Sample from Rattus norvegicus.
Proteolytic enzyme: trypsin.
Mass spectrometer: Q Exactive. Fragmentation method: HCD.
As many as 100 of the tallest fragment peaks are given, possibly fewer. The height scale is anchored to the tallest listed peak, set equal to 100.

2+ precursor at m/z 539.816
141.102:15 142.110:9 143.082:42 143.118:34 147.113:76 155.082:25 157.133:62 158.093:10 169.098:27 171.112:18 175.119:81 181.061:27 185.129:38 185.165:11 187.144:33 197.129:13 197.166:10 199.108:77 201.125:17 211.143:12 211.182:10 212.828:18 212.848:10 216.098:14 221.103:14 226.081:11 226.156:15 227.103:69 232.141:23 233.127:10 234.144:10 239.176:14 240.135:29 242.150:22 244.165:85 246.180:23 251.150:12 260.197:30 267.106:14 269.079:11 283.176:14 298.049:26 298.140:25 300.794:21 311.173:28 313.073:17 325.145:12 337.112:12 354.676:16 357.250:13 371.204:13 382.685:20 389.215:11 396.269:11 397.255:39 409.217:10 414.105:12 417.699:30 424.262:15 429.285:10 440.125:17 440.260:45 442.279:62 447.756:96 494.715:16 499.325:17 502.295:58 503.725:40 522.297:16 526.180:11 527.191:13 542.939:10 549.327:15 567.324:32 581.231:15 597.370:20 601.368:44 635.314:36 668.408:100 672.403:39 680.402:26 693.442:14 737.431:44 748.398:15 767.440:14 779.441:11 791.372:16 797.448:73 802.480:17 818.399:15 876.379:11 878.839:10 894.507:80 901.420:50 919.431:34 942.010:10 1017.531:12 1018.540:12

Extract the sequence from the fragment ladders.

Precursor m/z 539.816 at 2+ works out to 1077.617 Da neutral mass.

y series, C-terminal end first, starting from the mass of water plus a proton (19.018):
y1 147.113: +128.095 = K
y2 260.197: +113.084 = L/I
y3 397.255: +137.058 = H
y5 597.370: +200.115 = maybe L/I + S, or T + V; order not shown
y6 668.408: +71.038 = A
y7 797.448: +129.040 = E
y8 894.507: +97.059 = P
The whole peptide (MH+) lies 184.12 above the last y ion, matching maybe A + L/I; order not shown

These singly charged ions give only part of the sequence: [gap 184.12]PEA[gap 200.115]HLK. Each L may be isoleucine.

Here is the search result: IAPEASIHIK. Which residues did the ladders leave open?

Gap 184.12 -> IA (184.121)
Gap 200.115 -> SI (200.116)
Its calculated mass is 1077.618 Da, and the precursor gives 1077.617.

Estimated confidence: 0.99
Fragment ions: 147.113 (y1); 157.133 (a2); 185.129 (b2); 260.197 (y2); 298.140 (int APE); 397.255 (y3); 409.217 (int ASIH); 447.756 (y8++); 597.370 (y5); 635.314 (int PEASIH); 668.408 (y6); 779.441 (y7-H2O); 797.448 (y7); 894.507 (y8)